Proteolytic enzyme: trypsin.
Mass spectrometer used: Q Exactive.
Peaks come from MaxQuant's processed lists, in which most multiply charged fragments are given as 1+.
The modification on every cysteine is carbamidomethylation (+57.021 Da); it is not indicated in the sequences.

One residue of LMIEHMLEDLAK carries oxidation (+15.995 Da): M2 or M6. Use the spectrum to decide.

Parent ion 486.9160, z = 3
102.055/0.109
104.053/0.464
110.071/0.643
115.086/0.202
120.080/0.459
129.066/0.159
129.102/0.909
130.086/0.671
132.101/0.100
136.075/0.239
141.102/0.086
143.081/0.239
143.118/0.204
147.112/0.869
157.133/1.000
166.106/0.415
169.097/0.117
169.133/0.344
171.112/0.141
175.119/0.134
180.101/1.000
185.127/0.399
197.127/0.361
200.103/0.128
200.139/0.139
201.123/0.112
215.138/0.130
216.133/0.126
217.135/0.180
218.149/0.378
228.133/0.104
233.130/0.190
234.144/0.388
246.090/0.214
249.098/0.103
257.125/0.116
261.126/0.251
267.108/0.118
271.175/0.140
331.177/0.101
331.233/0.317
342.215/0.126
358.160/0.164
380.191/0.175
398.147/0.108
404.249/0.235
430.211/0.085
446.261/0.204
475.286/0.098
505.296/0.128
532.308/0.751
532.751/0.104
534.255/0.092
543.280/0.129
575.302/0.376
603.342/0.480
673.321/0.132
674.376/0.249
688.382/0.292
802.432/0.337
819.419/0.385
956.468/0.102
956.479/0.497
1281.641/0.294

Putting the modification on M2 matches b(2) at 261.126, y(7) at 819.419 and y(8) at 956.479; putting it on M6 does not. The residue carrying it is M2: LM(ox)IEHMLEDLAK.

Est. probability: 99%
Marked peaks: [(102.055, "Imm-E"), (104.053, "Imm-M"), (110.071, "Imm-H"), (129.102, "y(1)-H2O"), (130.086, "y(1)-NH3"), (147.112, "y(1)"), (197.127, "b(2)-CH4SO"), (200.139, "y(2)-H2O"), (201.123, "y(2)-NH3"), (218.149, "y(2)"), (233.130, "a(2)"), (261.126, "b(2)"), (331.233, "y(3)"), (358.160, "internal LED"), (380.191, "internal IEH"), (398.147, "internal EHM"), (446.261, "y(4)"), (534.255, "y(9)-H2O++"), (575.302, "y(5)"), (673.321, "y(11)++"), (688.382, "y(6)"), (819.419, "y(7)"), (956.479, "y(8)"), (1281.641, "y(11)-CH4SO")]